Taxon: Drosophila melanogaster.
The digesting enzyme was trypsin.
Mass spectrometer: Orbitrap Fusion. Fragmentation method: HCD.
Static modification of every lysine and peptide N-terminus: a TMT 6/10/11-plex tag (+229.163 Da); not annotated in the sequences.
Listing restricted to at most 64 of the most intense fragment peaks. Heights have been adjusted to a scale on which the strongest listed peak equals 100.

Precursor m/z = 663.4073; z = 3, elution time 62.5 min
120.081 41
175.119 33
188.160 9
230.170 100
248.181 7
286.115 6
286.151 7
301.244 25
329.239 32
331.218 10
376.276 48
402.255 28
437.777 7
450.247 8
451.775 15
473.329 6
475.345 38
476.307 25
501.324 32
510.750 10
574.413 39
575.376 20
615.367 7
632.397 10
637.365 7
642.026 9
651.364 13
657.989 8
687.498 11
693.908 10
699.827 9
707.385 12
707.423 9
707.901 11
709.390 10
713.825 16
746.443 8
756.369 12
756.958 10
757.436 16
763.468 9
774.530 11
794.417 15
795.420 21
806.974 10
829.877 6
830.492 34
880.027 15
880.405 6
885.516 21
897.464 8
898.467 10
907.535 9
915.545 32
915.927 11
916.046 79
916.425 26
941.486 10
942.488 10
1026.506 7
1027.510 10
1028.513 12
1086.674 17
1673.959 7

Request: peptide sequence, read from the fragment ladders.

The precursor ion at m/z 663.4073 carries charge 3+, so its neutral mass is 1987.200 Da.

y ions in order from the C-terminus, measured from water plus a proton (19.018):
y1 376.276: +357.258 = K(+229.16)
y2 475.345: +99.069 = V
y3 574.413: +99.068 = V
y4 687.498: +113.085 = L/I
y5 774.530: +87.032 = S
y? 1086.674: +312.144 = a stretch of undetermined residues
Last y -> MH+ (whole peptide): 901.53 = a stretch of undetermined residues

b ions, from the N-terminus, starting at a proton (1.007):
b1 329.239: +328.232 = V with the terminal +229.16
b2 476.307: +147.068 = F
b3 575.376: +99.069 = V
b4 632.397: +57.021 = G
b5 746.443: +114.046 = N

Given the precursor mass, the b ion at 746.443 and the y ion at 1086.674 break bonds that are 156.10 apart: R

That gives VFVGNR<312.144>SLVVK; these steps do not settle the rest. Each L may be isoleucine.

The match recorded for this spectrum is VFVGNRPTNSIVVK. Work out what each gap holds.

PTN weighs 312.143, for the gap of 312.144.
The peptide's calculated mass is 1987.198 Da.

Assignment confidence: high
Interpreted peaks:
cleaved tag 230.170
y1 376.276
immonium F 120.081
y3 574.413
y2 475.345
y13^2 830.492
b1 329.239
b2 476.307
a1 301.244
b6-17 885.516
b3 575.376
y8 1086.674
b12^2 757.436
b6^2 451.775
b10^2 651.364
y4 687.498
b11^2 707.901
y5 774.530
b4 632.397
b13^2 806.974
y12^2 756.958
y11^2 707.423
b5 746.443